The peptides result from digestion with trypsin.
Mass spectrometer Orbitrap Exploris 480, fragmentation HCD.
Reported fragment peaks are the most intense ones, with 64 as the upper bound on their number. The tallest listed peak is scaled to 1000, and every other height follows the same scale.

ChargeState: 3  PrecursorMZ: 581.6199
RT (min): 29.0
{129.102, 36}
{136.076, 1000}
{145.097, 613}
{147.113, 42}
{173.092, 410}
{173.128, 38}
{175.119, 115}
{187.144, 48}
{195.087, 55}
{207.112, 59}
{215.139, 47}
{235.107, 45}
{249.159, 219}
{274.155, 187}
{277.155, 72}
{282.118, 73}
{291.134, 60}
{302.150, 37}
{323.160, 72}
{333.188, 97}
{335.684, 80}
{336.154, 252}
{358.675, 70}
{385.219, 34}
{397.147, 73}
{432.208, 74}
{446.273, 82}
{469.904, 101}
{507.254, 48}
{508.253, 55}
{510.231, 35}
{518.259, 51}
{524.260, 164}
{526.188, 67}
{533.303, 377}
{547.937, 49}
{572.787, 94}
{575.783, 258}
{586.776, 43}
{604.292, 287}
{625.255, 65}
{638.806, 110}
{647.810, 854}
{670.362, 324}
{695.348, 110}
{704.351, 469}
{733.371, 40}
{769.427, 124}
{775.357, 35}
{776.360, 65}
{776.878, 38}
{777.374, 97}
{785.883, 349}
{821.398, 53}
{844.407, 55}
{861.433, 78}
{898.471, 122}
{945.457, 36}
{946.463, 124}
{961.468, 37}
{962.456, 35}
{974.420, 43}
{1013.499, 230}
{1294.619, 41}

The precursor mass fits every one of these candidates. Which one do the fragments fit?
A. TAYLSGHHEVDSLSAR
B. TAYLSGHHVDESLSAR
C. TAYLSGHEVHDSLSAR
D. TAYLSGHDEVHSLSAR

D = TAYLSGHDEVHSLSAR. b and y ions with a match: 15 for A, 16 for B, 15 for C and 21 for D.

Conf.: very strong
Peak labels: Y immonium 136.076, a2 145.097, b2 173.092, y1 175.119, internal GH 195.087, internal AY-28 207.112, internal AY 235.107, internal YL-28 249.159, internal YL 277.155, internal SGH 282.118, y3 333.188, y6^2 335.684, b3 336.154, y7^2 385.219, internal SGHD 397.147, y4 446.273, y13^3 469.904, y9^2 507.254, b5-18 518.259, y14^3 524.260, y5 533.303, y15^3 547.937, y10^2 575.783, y11^2 604.292, y12-18^2 638.806, y12^2 647.810, y6 670.362, y13-18^2 695.348, y13^2 704.351, y7 769.427, y14-18^2 776.878, y14-17^2 777.374, y14^2 785.883, y15^2 821.398, y8 898.471, b9 974.420, y9 1013.499, y12 1294.619